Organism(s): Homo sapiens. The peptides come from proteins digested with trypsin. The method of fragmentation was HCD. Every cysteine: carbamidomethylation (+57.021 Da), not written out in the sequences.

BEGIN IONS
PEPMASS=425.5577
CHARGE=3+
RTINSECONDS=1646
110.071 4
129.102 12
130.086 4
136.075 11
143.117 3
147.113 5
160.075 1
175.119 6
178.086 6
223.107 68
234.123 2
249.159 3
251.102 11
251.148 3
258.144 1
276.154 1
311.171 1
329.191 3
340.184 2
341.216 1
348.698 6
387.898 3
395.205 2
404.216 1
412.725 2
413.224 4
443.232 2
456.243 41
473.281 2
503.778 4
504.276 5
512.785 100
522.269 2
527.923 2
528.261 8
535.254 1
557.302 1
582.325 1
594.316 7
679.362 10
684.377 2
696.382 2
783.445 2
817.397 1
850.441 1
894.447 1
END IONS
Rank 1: SYLSQPRNPGR
P(correct): 99%
Close rivals: none close
PTMs: none; Molecular formula: C54H87N19O17; Precursor mass error: -1.1 ppm; Bonds covered: 9 of 10; Precursor neutral mass: 1273.651 Da; Order not shown by the fragments: P6-R7
Peak assignments:
mz,ion
136.08,immonium Y
175.12,y1
223.11,a2
251.10,b2
329.19,y3
340.18,y6-NH3++
348.70,y6++
404.22,y7-NH3++
412.73,y7++
443.23,y4
456.24,y8++
503.78,y9-H2O++
504.28,y9-NH3++
512.79,y9++
522.27,b9++
594.32,y10++
679.36,y6-NH3
696.38,y6
894.45,y8-NH3